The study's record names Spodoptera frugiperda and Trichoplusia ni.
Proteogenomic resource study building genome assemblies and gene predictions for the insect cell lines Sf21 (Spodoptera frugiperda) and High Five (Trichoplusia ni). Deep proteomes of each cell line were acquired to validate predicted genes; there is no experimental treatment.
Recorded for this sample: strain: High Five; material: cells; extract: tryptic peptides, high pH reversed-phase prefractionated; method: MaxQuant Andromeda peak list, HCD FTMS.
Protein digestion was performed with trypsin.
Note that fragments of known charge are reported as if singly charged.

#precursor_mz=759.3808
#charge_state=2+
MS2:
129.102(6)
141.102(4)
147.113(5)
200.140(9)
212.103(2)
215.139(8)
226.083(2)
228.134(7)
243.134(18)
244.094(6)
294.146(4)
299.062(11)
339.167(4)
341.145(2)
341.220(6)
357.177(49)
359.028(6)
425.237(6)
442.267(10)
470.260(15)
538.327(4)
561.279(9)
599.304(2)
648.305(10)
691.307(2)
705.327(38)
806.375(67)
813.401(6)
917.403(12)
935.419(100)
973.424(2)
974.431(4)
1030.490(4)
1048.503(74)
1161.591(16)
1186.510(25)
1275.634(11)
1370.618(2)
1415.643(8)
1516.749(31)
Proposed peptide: IENLLETGSGGGSGAR, secure, 99%
Error: -0.7 ppm; Explained intensity: 78%; Bonds covered: 8 of 15; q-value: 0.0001; Protein match: Transcription factor BCFI-like isoform X1 (LOC113493018, A0A7E5VE57); Observed mass: 1516.747 Da
Marked peaks: y7 at 561.279, y8 at 648.305, y9 at 705.327, y10 at 806.375, y11 at 935.419, y12 at 1048.503, y13 at 1161.591, y14 at 1275.634, b2 at 243.134, b3 at 357.177, b4 at 470.260, y11-H2O at 917.403, y12-H2O at 1030.490, b3-H2O at 339.167, a2 at 215.139, a4 at 442.267, internal NL-CO at 200.140, internal EN-H2O at 226.083, internal NL at 228.134, internal EN at 244.094, internal NLL at 341.220